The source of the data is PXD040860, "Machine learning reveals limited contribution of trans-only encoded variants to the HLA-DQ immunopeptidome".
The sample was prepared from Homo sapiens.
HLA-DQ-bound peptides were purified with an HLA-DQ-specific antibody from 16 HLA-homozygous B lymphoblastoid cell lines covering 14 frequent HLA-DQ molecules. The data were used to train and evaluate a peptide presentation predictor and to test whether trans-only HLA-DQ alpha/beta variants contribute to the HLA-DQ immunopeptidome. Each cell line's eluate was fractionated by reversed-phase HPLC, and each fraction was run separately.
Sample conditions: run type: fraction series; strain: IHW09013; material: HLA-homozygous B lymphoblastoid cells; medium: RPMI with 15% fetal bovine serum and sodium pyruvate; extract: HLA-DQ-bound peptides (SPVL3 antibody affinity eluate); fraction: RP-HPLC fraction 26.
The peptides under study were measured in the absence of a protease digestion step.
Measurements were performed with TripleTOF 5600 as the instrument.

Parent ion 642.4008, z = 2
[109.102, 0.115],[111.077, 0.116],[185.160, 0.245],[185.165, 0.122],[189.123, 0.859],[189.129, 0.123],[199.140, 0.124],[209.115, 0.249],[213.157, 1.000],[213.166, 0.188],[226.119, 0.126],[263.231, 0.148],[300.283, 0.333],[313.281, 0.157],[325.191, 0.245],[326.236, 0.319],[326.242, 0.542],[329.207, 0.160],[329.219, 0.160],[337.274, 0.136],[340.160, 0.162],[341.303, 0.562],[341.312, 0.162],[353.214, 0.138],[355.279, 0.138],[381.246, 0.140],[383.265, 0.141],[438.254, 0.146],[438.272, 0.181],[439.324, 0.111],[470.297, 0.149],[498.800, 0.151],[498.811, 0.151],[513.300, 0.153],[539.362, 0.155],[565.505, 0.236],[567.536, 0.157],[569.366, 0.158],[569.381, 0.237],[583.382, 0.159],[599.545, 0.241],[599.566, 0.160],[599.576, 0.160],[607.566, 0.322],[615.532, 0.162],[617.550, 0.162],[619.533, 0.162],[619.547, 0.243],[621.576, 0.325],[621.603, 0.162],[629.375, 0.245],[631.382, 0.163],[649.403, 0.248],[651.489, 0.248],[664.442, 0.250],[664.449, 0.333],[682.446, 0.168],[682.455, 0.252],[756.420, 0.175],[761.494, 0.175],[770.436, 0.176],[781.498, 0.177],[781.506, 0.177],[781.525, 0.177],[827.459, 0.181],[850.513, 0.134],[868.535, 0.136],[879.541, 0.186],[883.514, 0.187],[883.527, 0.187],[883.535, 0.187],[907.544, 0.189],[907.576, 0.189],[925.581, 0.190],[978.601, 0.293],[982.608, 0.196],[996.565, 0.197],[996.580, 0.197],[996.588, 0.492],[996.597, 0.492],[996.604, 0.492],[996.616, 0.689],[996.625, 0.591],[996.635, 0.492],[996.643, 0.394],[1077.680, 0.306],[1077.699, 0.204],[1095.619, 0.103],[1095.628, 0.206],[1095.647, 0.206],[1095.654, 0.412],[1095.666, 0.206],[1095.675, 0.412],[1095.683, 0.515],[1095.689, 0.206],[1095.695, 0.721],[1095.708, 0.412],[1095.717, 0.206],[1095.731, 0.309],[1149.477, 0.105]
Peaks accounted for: y2 +VA at 189.123; b2 +LV at 213.157; b3 +L at 326.242; b4 +L at 439.324; b6 +GS at 583.382; b7 +V at 682.446; b8 +V at 781.525; b9 +S at 868.535; b10 +G at 925.581; b11 +A at 996.604; b12 +V at 1095.675; y9-18 at 770.436; y10-18 at 827.459; b7-18 at 664.442; b10-18 at 907.576; b11-18 at 978.601; b12-18 at 1077.680; a2 at 185.165; int(VLLG) at 383.265
Leading candidate: LVLLGSVVSGAVVA (99%)
Intensity explained: 24% | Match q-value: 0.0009 | Source protein: HLA class I histocompatibility antigen, alpha chain E (HLA-E, P13747) | Order not fixed by the main ion series: L1-V2, G5-S6, V13-A14